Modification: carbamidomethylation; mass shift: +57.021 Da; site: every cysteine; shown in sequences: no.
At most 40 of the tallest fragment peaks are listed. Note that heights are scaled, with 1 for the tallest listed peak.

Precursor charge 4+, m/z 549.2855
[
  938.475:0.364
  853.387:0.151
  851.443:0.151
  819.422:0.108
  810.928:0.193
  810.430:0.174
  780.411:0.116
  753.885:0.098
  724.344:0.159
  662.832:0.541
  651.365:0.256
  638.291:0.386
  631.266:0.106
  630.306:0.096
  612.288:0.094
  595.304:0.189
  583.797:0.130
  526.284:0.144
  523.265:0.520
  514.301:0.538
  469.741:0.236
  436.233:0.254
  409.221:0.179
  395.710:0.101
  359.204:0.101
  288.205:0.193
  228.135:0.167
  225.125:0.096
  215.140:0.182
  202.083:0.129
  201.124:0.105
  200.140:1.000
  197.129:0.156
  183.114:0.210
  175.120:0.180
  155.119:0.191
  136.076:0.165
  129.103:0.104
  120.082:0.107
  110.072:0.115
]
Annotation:
| m/z | ion |
|---|---|
| 110.072 | immonium H |
| 175.120 | y(1) |
| 183.114 | IS-H2O internal |
| 200.140 | a(2) |
| 201.124 | IS internal |
| 202.083 | SN internal |
| 228.135 | b(2) |
| 288.205 | y(2) |
| 469.741 | y(8)^2 |
| 514.301 | y(4) |
| 526.284 | y(9)^2 |
| 583.797 | y(10)^2 |
| 651.365 | y(5) |
| 662.832 | y(12)^2 |
| 753.885 | y(14)-H2O^2 |
| 780.411 | y(6) |
| 810.430 | y(15)-H2O^2 |
| 810.928 | y(15)-NH3^2 |
| 851.443 | y(7) |
| 938.475 | y(8) |
Candidates: {"NISNQLSIGTDISAQ[Deamidated]HPELR": "99%"}
Chemical formula: C92H152N28O34 | Backbone bonds with an ion: 11 of 19

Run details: This one is from Homo sapiens. The digest was prepared with trypsin. Peptide fragmentation: HCD.